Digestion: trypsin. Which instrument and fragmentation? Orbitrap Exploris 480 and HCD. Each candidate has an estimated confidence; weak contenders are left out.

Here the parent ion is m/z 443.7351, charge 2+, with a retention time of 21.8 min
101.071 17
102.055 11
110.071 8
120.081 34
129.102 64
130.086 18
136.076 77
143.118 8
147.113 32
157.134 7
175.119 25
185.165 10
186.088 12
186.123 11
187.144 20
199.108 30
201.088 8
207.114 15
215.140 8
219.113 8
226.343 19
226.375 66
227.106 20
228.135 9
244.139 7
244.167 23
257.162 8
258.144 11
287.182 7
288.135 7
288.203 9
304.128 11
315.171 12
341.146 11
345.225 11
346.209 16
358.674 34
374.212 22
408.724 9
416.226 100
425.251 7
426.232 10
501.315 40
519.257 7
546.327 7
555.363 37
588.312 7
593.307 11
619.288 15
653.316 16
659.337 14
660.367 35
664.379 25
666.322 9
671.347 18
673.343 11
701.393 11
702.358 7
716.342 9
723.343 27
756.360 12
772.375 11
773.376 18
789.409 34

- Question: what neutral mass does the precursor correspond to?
  Neutral mass = 2 × (m/z − 1.00728) = 885.456 Da.

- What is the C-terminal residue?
  Lysine, written K.

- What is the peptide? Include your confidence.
  - PENTVAQK [firm]

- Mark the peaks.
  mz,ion
101.071,imm(Q)
102.055,imm(E)
129.102,y1-H2O
130.086,y1-NH3
147.113,y1
199.108,a2
227.106,b2
257.162,y2-H2O
258.144,y2-NH3
341.146,b3
346.209,y3
546.327,y5
660.367,y6
772.375,y7-NH3
789.409,y7

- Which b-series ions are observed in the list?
  b2 and b3.

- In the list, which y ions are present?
  y1, y3, y5, y6 and y7.